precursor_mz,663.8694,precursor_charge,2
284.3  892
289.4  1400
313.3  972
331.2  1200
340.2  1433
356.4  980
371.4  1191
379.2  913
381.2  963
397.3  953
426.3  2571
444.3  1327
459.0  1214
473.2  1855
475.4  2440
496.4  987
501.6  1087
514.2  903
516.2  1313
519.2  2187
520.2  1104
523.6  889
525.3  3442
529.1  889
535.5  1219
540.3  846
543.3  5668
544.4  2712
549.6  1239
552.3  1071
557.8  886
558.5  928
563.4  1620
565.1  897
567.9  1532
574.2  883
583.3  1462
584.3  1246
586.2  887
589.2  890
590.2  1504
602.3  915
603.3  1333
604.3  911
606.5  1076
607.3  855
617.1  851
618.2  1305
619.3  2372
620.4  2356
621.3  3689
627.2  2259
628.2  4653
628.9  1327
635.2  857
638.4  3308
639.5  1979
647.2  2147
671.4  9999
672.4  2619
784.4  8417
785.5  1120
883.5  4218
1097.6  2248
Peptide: (+57.02)-TATLVLPVGENR
How sure: favoured, 65%
Measured neutral mass: 1325.724 Da
Interpreted peaks: [(475.4, "y4"), (574.2, "y5"), (671.4, "y6"), (784.4, "y7"), (883.5, "y8"), (1097.6, "y10"), (331.2, "b3"), (444.3, "b4"), (543.3, "b5"), (426.3, "b4-H2O"), (525.3, "b5-H2O"), (638.4, "b6-H2O"), (544.4, "b5 13C"), (672.4, "y6 13C"), (785.5, "y7 13C")]

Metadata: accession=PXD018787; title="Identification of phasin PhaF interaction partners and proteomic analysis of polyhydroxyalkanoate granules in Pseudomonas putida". Sample from Pseudomonas putida KT2440. Proteins were cut into peptides with trypsin. MS instrument: LTQ Orbitrap Velos | fragmentation: CID. The fragment scans are low resolution (about ±0.5 m/z).